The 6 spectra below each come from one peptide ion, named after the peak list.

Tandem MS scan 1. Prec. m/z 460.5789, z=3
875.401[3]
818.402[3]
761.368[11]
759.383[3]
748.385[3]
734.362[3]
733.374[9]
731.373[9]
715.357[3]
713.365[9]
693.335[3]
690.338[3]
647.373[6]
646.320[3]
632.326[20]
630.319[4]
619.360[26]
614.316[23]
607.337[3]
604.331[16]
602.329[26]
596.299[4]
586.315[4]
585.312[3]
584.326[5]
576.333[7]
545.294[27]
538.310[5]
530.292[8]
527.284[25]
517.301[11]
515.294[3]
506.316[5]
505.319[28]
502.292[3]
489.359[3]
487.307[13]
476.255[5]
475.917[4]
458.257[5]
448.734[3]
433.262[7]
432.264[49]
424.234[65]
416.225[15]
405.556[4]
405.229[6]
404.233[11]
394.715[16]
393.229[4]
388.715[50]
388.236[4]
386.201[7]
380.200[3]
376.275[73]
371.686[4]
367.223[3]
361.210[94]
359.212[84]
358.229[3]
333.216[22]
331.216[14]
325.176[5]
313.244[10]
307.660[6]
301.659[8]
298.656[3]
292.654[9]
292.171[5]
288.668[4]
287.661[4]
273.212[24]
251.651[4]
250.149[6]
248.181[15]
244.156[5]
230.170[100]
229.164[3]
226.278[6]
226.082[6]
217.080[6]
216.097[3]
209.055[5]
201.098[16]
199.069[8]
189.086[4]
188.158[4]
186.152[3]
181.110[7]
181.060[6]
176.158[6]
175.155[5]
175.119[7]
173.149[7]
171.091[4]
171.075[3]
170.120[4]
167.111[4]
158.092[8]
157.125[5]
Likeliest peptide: (+229.16)-MPSSENEK(+229.16) (confident)
Calculated monoisotopic mass: 1378.7168 Da
Residues whose order the peaks leave open: none
What each peak is: 376.275 is y1; 505.319 is y2; 619.360 is y3; 361.210 is b1; 458.257 is b2; 545.294 is b3; 632.326 is b4; 761.368 is b5; 487.307 is y2-H2O; 244.156 is y2-H2O²⁺; 602.329 is y3-NH3; 731.373 is y4-NH3; 818.402 is y5-NH3; 527.284 is b3-H2O; 614.316 is b4-H2O; 333.216 is a1; 517.301 is a3; 604.331 is a4; 733.374 is a5; 230.170 is intact tag

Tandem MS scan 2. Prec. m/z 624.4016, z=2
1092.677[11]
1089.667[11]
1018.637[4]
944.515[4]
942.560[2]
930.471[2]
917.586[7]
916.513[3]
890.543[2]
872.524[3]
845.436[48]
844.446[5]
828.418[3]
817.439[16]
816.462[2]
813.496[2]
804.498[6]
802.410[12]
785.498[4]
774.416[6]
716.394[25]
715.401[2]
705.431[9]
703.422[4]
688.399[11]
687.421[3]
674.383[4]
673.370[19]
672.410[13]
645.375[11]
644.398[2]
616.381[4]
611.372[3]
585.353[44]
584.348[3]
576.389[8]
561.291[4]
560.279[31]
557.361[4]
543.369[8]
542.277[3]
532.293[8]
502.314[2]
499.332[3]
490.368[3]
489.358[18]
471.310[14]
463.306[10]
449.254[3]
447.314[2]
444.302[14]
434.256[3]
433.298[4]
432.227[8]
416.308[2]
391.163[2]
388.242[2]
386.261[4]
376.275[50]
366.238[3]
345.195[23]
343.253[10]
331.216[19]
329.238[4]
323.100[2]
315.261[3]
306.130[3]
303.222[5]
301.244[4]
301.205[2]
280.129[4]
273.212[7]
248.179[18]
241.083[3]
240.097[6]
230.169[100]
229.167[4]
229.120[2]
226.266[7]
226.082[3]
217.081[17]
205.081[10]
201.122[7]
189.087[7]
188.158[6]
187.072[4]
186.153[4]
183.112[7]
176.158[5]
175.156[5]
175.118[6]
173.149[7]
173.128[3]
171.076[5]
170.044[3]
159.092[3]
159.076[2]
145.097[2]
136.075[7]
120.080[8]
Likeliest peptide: (+229.16)-TLVELSK(+229.16) (confident)
Calculated monoisotopic mass: 1246.7902 Da
Residues whose order the peaks leave open: none
What each peak is: 376.275 is y1; 463.306 is y2; 576.389 is y3; 705.431 is y4; 804.498 is y5; 917.586 is y6; 331.216 is b1; 444.302 is b2; 543.369 is b3; 672.410 is b4; 785.498 is b5; 872.524 is b6; 687.421 is y4-H2O; 688.399 is y4-NH3; 303.222 is a1; 416.308 is a2; 230.169 is intact tag

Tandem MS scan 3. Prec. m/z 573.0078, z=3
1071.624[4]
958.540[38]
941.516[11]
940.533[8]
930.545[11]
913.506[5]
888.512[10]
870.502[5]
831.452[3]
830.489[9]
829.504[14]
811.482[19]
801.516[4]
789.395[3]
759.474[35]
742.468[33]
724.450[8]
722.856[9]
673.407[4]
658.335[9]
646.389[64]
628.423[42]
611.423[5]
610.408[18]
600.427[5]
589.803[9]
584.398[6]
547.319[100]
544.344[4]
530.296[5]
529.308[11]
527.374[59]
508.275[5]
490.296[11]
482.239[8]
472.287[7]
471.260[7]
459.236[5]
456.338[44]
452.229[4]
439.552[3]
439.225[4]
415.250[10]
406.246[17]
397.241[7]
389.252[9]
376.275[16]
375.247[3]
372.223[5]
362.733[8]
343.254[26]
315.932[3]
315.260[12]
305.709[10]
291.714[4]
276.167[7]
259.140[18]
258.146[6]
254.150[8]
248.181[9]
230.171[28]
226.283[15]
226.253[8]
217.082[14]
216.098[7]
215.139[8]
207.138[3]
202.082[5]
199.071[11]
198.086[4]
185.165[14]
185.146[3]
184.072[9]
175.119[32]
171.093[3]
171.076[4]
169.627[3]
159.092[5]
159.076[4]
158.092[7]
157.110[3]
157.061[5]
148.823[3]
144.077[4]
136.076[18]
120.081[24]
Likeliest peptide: (+229.16)-ILATNSELVGTLTR (confident)
Calculated monoisotopic mass: 1715.9984 Da
Residues whose order the peaks leave open: none
What each peak is: 175.119 is y1; 276.167 is y2; 389.252 is y3; 490.296 is y4; 547.319 is y5; 646.389 is y6; 759.474 is y7; 888.512 is y8; 343.254 is b1; 456.338 is b2; 527.374 is b3; 628.423 is b4; 742.468 is b5; 829.504 is b6; 958.540 is b7; 1071.624 is b8; 157.110 is y1-H2O; 158.092 is y1-NH3; 259.140 is y2-NH3; 372.223 is y3-NH3; 472.287 is y4-H2O; 529.308 is y5-H2O; 530.296 is y5-NH3; 870.502 is y8-H2O; 610.408 is b4-H2O; 724.450 is b5-H2O; 811.482 is b6-H2O; 940.533 is b7-H2O; 941.516 is b7-NH3; 315.260 is a1; 600.427 is a4; 930.545 is a7; 159.076 is internal-GT; 184.072 is internal-NS-H2O; 198.086 is internal-TN-H2O; 199.071 is internal-SE-H2O; 202.082 is internal-NS; 215.139 is internal-TL; 216.098 is internal-TN; 217.082 is internal-SE; 258.146 is internal-VGT; 230.171 is intact tag

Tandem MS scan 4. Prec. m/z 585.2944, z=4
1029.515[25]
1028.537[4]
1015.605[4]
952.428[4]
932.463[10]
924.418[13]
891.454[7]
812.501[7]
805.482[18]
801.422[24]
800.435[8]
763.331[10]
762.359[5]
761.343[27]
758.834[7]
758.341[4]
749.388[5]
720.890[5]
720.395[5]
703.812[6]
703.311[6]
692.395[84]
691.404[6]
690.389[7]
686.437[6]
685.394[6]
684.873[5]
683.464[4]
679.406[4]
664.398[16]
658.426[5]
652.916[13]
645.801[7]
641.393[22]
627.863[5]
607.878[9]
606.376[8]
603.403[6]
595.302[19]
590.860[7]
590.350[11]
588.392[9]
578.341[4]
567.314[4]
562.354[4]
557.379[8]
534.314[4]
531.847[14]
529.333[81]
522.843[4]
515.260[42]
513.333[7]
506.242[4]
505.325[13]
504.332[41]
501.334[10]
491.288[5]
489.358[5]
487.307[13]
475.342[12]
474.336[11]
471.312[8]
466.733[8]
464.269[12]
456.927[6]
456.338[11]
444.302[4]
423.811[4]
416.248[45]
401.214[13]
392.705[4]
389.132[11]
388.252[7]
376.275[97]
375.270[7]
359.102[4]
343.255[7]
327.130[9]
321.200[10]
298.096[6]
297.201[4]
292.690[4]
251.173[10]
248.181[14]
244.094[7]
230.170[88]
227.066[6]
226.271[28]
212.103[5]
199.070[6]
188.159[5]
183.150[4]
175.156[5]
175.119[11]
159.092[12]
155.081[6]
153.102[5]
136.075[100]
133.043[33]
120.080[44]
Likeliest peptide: (+229.16)-WLYIQDTC(+57.02)PMC(+57.02)HQK(+229.16) (confident)
Calculated monoisotopic mass: 2337.1474 Da
Residues whose order the peaks leave open: T7-C8
What each peak is: 376.275 is y1; 504.332 is y2; 641.393 is y3; 321.200 is y3²⁺; 801.422 is y4; 401.214 is y4²⁺; 932.463 is y5; 466.733 is y5²⁺; 1029.515 is y6; 515.260 is y6²⁺; 645.801 is y8²⁺; 703.311 is y9²⁺; 416.248 is b1; 529.333 is b2; 692.395 is b3; 805.482 is b4; 487.307 is y2-NH3; 392.705 is y4-NH3²⁺; 758.341 is y10-H2O²⁺; 758.834 is y10-NH3²⁺; 388.252 is a1; 501.334 is a2; 664.398 is a3; 244.094 is internal-QD; 298.096 is internal-C(+57.02)H; 389.132 is internal-C(+57.02)PM; 133.043 is imm(C(cam)); 136.075 is imm(Y); 159.092 is imm(W); 230.170 is intact tag; 703.812 is y9²⁺ iso1

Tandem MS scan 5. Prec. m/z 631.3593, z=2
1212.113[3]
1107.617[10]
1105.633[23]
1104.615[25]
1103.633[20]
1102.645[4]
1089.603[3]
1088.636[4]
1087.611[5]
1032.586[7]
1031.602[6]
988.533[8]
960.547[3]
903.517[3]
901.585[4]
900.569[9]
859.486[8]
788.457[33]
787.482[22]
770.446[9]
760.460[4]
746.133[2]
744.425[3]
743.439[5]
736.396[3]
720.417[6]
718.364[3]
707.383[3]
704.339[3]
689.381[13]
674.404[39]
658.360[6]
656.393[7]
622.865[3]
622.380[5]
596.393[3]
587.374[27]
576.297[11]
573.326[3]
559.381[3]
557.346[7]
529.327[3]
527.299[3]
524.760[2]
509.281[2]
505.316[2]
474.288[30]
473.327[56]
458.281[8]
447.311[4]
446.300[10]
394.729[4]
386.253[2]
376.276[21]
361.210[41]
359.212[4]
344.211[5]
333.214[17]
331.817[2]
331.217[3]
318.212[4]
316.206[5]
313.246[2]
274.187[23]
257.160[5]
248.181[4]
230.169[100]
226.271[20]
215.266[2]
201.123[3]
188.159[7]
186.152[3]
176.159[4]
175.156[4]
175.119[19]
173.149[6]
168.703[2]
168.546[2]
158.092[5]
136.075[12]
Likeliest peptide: (+229.16)-NMTLVAEVR (confident)
Calculated monoisotopic mass: 1260.7063 Da
Residues whose order the peaks leave open: none
What each peak is: 175.119 is y1; 274.187 is y2; 573.326 is y5; 787.482 is y7; 344.211 is b1; 576.297 is b3; 689.381 is b4; 788.457 is b5; 859.486 is b6; 988.533 is b7; 1087.611 is b8; 158.092 is y1-NH3; 257.160 is y2-NH3; 770.446 is b5-H2O; 760.460 is a5; 230.169 is intact tag

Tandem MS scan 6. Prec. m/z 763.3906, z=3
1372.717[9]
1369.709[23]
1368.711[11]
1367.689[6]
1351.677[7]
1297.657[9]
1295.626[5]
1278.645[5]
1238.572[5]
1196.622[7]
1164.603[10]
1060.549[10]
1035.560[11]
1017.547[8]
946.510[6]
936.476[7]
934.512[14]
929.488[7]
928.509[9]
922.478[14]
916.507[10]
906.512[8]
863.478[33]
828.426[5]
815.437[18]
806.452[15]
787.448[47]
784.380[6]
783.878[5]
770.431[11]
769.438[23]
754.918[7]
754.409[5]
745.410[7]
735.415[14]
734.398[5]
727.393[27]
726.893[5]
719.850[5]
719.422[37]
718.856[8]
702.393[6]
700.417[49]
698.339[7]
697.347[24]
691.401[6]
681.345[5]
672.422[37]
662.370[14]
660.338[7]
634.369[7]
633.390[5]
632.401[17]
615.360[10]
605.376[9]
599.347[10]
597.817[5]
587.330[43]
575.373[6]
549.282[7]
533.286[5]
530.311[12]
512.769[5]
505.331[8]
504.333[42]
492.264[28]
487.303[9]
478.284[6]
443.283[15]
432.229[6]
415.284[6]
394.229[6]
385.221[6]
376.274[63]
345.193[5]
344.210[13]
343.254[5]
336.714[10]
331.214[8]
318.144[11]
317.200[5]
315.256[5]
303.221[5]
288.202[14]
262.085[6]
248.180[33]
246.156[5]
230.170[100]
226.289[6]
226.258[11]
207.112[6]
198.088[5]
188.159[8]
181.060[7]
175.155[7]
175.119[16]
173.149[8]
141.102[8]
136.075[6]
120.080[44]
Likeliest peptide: (+229.16)-NVSGISFTENM(+15.99)GSSQQK(+229.16) (confident)
Calculated monoisotopic mass: 2287.1520 Da
Residues whose order the peaks leave open: S14-Q15
What each peak is: 376.274 is y1; 504.333 is y2; 719.422 is y4; 806.452 is y5; 863.478 is y6; 344.210 is b1; 443.283 is b2; 530.311 is b3; 587.330 is b4; 700.417 is b5; 787.448 is b6; 934.512 is b7; 1035.560 is b8; 1164.603 is b9; 1278.645 is b10; 487.303 is y2-NH3; 615.360 is y3-NH3; 702.393 is y4-NH3; 946.510 is y7-CH4SO; 1060.549 is y8-CH4SO; 769.438 is b6-H2O; 770.431 is b6-NH3; 916.507 is b7-H2O; 1017.547 is b8-H2O; 415.284 is a2; 672.422 is a5; 262.085 is internal-NM(+15.99); 120.080 is imm(F); 230.170 is intact tag

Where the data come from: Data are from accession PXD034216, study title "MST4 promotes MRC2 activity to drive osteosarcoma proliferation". The sample was obtained from Homo sapiens. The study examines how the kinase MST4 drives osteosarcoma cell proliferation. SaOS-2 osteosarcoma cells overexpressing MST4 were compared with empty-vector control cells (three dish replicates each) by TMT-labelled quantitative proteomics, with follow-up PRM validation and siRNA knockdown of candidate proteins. Conditions of this sample: strain: SaOS-2; material: osteosarcoma cells; tmt mix: MST4 overexpression and empty vector control, three replicates each. Digested with trypsin. The fragmentation method was HCD, and the measurements were made on Orbitrap Fusion.